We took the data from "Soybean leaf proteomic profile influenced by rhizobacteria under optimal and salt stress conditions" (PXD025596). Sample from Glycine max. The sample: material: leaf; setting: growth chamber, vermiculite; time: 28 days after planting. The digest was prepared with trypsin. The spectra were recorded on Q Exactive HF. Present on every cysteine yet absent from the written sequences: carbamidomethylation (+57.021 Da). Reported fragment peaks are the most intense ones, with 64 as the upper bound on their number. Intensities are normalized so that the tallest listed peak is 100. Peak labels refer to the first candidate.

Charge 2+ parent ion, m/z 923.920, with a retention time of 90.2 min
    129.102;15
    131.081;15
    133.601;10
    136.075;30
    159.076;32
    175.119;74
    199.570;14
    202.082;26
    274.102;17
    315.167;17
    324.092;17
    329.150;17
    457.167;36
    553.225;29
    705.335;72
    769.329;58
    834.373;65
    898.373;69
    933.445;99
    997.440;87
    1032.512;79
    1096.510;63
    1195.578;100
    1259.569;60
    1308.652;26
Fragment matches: {"y1 +R": 175.119, "y6": 769.329, "y7 +E": 898.373, "y8 +V": 997.440, "y9 +V": 1096.510, "y10 +Y": 1259.569, "b2 +SA": 159.076, "b3 +D": 274.102, "y6-CH4SO": 705.335, "y7-CH4SO": 834.373, "y8-CH4SO": 933.445, "y9-CH4SO": 1032.512, "y10-CH4SO": 1195.578, "y11-CH4SO": 1308.652, "b5-H2O": 457.167, "a2": 131.081, "internal NS": 202.082, "internal NSL": 315.167, "immonium Y": 136.075}
Proposed sequence: SADNSLYVVEGM[+15.9949]QFDR [99%]
PTMs: oxidation on M12
Bond coverage: 8 of 15
Precursor neutral mass: 1845.825 Da
Stretches of unproven order: S1-A2, N4-L6, G11-D15